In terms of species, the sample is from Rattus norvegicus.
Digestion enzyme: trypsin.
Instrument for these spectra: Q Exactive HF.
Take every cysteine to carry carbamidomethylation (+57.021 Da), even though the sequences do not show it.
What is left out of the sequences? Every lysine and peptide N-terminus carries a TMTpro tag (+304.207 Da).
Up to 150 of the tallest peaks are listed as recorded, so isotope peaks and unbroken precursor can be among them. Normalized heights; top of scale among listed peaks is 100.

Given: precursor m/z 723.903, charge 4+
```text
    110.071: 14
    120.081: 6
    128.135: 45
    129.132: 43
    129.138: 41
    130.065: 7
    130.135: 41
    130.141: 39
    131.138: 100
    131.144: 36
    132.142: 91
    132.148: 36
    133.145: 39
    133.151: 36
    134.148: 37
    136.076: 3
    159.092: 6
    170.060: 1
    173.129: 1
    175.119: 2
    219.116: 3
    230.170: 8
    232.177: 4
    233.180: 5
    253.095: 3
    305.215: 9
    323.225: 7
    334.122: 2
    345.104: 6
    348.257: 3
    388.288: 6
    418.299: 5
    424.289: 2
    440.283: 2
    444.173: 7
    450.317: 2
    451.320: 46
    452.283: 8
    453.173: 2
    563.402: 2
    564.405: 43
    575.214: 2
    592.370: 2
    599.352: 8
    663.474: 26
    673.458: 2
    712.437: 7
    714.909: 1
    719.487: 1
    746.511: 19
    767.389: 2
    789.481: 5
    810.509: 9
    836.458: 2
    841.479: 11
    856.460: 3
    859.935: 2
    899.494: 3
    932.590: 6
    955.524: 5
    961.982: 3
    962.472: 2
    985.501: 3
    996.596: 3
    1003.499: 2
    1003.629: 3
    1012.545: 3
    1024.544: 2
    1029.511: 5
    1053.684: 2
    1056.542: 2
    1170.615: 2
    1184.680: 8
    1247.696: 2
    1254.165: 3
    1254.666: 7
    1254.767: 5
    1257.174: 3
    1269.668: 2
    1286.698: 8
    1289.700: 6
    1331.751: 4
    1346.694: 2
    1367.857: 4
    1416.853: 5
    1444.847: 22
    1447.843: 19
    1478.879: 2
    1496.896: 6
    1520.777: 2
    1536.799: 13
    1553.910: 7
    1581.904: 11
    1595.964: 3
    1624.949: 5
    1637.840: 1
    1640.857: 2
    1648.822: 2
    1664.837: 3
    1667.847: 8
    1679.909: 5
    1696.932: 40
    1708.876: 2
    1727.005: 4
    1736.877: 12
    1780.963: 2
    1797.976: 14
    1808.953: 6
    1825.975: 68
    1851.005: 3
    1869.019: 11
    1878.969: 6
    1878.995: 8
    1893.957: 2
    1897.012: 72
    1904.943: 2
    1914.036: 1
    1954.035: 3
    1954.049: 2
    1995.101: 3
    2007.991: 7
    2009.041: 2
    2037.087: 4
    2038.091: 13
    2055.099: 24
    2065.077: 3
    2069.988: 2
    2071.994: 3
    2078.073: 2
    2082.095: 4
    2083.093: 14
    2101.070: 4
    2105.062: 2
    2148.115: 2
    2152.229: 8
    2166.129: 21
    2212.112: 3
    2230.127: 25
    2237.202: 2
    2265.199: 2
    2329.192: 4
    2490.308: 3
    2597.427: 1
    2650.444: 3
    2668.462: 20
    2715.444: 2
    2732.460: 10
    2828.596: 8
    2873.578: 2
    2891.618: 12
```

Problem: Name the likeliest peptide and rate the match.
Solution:
- FFLENGKHDEAWM[Oxidation]VLK | 99%

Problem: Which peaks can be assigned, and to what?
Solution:
131.138 tag reporter
132.142 tag reporter
1897.012 b11
1825.975 b10
451.320 y1
128.135 tag reporter
564.405 y2
129.132 tag reporter
130.135 tag reporter
129.138 tag reporter
1696.932 b9
133.145 tag reporter
130.141 tag reporter
134.148 tag reporter
133.151 tag reporter
132.148 tag reporter
131.144 tag reporter
663.474 y3
2230.127 b13
2055.099 a12
1444.847 b7
2166.129 b13-CH4SO
746.511 y4-CH4SO
1797.976 a10
110.071 immonium H
2083.093 b12
841.479 b4
1869.019 a11
1581.904 b8
810.509 y4
305.215 tag ion
452.283 b1
599.352 b2
1878.995 b11-H2O
1553.910 a8
712.437 b3
932.590 y5-CH4SO
159.092 immonium W
1808.953 b10-NH3
120.081 immonium F
1416.853 a7
1679.909 b9-NH3
955.524 b5
2329.192 b14
2065.077 b12-H2O
1003.629 y6-CH4SO
2212.112 b13-H2O
996.596 y5
253.095 internal HD
1012.545 b6
2265.199 b14-CH4SO
334.122 internal WM[Oxidation]
1247.696 y8-CH4SO
424.289 a1
453.173 internal HDEA

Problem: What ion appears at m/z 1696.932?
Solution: m/z 1696.932 is identified as b9, representing the first 9 residues (FFLENGKHD), charge 1+.